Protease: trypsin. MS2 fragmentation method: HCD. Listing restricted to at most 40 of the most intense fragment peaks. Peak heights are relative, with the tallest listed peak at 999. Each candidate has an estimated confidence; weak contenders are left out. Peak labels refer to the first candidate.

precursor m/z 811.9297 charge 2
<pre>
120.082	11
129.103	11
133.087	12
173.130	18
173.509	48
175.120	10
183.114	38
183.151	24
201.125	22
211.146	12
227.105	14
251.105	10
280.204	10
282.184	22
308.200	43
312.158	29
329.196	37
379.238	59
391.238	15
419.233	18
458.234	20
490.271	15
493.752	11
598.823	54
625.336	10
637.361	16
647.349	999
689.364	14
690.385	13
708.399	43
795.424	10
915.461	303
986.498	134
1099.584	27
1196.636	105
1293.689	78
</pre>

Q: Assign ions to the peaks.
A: a2 (173.130), y1 (175.120), b2-H2O (183.114), internal PI-CO (183.151), b2 (201.125), internal PI (211.146), internal EP (227.105), internal PIA (282.184), internal PPI (308.200), b3-H2O (312.158), y3 (329.196), internal PPIA (379.238), y9 2+ (458.234), y10 2+ (493.752), y12 2+ (598.823), b6 (637.361), y13 2+ (647.349), y7 (689.364), b7-H2O (690.385), b7 (708.399), y9 (915.461), y10 (986.498), y11 (1099.584), y12 (1196.636), y13 (1293.689)

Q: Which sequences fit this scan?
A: VTEPPIAPESATTPGR
Reliability: near certain

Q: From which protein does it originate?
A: UV excision repair protein RAD23 (RAD23, P32628), residues 82 to 97.

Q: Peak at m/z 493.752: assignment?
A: The identity of the m/z 493.752 peak is y10 2+: the last 10 residues (APESATTPGR), charge 2+.

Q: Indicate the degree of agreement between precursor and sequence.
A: By calculation the m/z is 811.9229, which means an error of +8.4 ppm.

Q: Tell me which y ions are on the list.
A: y1, y3, y7, y9, y10, y11, y12 and y13.